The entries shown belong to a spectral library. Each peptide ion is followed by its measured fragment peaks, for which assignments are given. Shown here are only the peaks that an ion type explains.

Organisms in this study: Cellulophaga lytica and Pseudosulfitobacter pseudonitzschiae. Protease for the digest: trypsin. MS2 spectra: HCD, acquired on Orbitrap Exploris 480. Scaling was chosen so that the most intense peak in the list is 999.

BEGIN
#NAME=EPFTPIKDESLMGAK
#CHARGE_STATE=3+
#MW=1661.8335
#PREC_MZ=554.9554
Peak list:
    120.08, 999 F immonium
    129.10, 499 y1-H2O
    147.11, 165 y1
    183.15, 373 internal PI-CO
    209.09, 299 b2-H2O
    211.14, 107 internal PI
    221.13, 344 internal FT-CO
    249.12, 144 internal FT
    275.17, 138 y3
    406.21, 193 y4
    457.21, 144 b4-H2O
    489.75, 293 y9++
    546.29, 105 y10++
    594.82, 934 y11++
    606.33, 189 y6
    645.34, 239 y12++
    718.88, 98 y13++
    735.37, 155 y7
    850.40, 337 y8
    978.49, 561 y9
    1091.57, 94 y10
END
ID confidence: firm